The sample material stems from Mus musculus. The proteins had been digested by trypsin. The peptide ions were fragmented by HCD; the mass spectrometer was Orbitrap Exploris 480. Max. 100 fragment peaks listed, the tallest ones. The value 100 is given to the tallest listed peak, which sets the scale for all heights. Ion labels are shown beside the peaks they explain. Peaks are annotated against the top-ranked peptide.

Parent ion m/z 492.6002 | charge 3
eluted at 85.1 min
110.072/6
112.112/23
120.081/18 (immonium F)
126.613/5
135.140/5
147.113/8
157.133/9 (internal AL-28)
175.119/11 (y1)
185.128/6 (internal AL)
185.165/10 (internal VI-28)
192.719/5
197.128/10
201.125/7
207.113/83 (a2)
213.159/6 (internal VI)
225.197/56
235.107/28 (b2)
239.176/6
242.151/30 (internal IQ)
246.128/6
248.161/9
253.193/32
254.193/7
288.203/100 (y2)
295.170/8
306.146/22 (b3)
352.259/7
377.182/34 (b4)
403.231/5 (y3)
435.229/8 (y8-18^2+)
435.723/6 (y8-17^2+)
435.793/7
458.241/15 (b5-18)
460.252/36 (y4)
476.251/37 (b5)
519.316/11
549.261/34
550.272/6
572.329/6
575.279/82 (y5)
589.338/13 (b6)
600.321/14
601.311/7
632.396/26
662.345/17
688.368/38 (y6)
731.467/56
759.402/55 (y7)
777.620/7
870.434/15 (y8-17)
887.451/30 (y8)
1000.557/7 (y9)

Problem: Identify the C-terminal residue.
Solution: Residue: arginine (R).

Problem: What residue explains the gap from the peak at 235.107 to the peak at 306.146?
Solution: The peaks are 71.039 apart, matching alanine (A) with residue mass 71.037.

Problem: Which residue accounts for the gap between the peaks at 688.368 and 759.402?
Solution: The residue mass of alanine (A) is 71.037, which matches the gap of 71.034.

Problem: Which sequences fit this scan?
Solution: SFAAVIQALDGDIR
Assignment confidence: 99%

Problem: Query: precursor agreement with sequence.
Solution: The theoretical m/z is 492.5999, which gives an error of +0.5 ppm.

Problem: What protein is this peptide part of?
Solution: Squalene synthase (Fdft1, P53798), residues 53 to 66; the same sequence is also encoded elsewhere (other genes: 1).

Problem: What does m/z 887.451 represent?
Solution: m/z 887.451 is due to y8, that is, the last 8 residues (QALDGDIR), charge 1+.

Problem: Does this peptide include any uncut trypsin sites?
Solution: Missed sites: 0.